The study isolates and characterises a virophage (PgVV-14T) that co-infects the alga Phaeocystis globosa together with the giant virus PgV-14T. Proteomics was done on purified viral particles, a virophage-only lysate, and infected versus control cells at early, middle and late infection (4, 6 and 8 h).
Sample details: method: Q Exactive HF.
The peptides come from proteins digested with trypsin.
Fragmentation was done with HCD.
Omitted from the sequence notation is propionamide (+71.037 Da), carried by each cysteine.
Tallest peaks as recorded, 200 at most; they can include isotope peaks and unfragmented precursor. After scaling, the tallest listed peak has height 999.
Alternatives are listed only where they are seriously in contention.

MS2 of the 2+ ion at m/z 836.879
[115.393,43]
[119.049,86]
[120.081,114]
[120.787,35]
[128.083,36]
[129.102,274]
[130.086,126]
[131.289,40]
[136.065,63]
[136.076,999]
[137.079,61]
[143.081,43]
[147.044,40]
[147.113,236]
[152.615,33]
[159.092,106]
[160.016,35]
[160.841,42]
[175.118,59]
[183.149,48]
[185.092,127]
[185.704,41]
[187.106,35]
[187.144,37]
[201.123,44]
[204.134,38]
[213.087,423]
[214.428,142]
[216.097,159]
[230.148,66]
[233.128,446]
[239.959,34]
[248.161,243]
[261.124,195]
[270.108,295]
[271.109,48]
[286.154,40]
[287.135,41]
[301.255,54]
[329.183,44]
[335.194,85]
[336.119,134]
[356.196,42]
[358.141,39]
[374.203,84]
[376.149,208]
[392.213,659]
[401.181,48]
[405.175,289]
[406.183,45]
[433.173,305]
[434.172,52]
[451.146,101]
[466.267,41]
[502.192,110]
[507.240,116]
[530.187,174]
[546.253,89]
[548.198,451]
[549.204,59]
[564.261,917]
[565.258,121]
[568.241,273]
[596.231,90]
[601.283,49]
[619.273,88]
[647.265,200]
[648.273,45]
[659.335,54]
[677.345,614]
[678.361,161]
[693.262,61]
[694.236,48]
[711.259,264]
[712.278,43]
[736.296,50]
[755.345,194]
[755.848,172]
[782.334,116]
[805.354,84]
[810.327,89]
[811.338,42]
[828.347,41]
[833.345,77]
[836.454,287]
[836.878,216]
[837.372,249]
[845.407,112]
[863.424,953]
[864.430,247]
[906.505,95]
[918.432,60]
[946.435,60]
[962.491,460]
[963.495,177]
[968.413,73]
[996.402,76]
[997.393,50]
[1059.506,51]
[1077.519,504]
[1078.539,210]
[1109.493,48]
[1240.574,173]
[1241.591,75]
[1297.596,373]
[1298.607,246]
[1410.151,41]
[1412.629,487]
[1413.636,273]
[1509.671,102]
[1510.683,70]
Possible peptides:
* YPDGYDVWLGDGSTK (99%)
PTMs: none
Chemical formula: C76H105N17O26
Share of listed intensity explained: 80%
Bond coverage: 14 of 14
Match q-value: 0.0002
Protein match: Uncharacterized protein (PANT1444_LOCUS4317, A0A7S0E5Z5)
Residues: 213-227
Peaks accounted for: 147.11 y1 | 248.16 y2 | 335.19 y3 | 392.21 y4 | 507.24 y5 | 564.26 y6 | 677.35 y7 | 863.42 y8 | 962.49 y9 | 1077.52 y10 | 1240.57 y11 | 1297.60 y12 | 1412.63 y13 | 1509.67 y14 | 755.35 y14++ | 261.12 b2 | 376.15 b3 | 433.17 b4 | 596.23 b5 | 711.26 b6 | 810.33 b7 | 996.40 b8 | 1109.49 b9 | 129.10 y1-H2O | 130.09 y1-NH3 | 230.15 y2-H2O | 374.20 y4-H2O | 546.25 y6-H2O | 659.34 y7-H2O | 845.41 y8-H2O | 1059.51 y10-H2O | 358.14 b3-H2O | 233.13 a2 | 405.18 a4 | 568.24 a5 | 782.33 a7 | 968.41 a8 | 836.88 p++ | 185.09 int PD-CO | 213.09 int PD | 270.11 int PDG | 286.15 int VW | 336.12 int DGY | 401.18 int DVW | 451.15 int DGYD | 548.20 int PDGYD | 647.27 int PDGYDV | 136.08 immonium Y | 159.09 immonium W | 137.08 immonium Y M+1 | 271.11 int PDG M+1 | 434.17 b4 M+1 | 549.20 int PDGYD M+1 | 648.27 int PDGYDV M+1 | 755.85 y14++ M+1 | 811.34 b7 M+1 | 837.37 p++ M+1 | 864.43 y8 M+1 | 963.50 y9 M+1 | 1298.61 y12 M+1 | 1413.64 y13 M+1 | 1510.68 y14 M+1